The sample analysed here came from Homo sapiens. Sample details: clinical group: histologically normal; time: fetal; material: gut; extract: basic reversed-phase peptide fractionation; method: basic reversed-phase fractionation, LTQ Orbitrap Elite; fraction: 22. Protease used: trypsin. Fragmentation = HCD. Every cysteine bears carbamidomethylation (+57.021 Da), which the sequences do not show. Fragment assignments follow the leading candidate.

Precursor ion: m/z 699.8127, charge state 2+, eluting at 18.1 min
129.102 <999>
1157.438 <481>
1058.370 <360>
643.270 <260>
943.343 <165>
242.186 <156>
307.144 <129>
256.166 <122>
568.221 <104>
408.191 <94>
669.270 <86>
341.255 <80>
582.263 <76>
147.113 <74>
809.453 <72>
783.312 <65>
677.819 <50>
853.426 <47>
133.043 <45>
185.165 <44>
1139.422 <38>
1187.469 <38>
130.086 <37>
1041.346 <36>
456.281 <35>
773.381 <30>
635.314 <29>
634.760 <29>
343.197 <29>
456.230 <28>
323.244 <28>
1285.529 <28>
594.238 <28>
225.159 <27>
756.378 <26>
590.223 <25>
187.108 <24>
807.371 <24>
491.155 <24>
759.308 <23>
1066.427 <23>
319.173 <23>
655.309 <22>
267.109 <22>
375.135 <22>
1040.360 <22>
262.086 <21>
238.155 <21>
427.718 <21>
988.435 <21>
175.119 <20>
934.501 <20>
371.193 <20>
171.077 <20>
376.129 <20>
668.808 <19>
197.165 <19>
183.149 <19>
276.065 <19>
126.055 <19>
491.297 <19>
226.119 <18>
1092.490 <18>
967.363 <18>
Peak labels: 129.102 is y1-H2O; 1157.438 is y9; 1058.370 is y8; 643.270 is y10++; 943.343 is y7; 242.186 is b2; 307.144 is y2; 568.221 is y4; 408.191 is y3; 669.270 is y5; 341.255 is b3; 147.113 is y1; 783.312 is y6; 133.043 is imm C(cam); 1139.422 is y9-H2O; 130.086 is y1-NH3; 1041.346 is y8-NH3; 456.281 is b4; 634.760 is y10-NH3++; 343.197 is int(KVD); 323.244 is b3-H2O; 1285.529 is y10; 225.159 is b2-NH3; 491.155 is int(DCNT); 375.135 is int(VDC); 1040.360 is y8-H2O; 262.086 is int(TC); 376.129 is int(CNT); 276.065 is int(DC); 1092.490 is b9
Proposed sequence: IKVDCNTCTCK
Reliability: confident
PTMs: only the fixed ones; Error: +0.5 ppm; Backbone bonds with an ion: 10 of 10; Organism: Homo sapiens; Neutral mass: 1397.611 Da; Order not shown by the fragments: none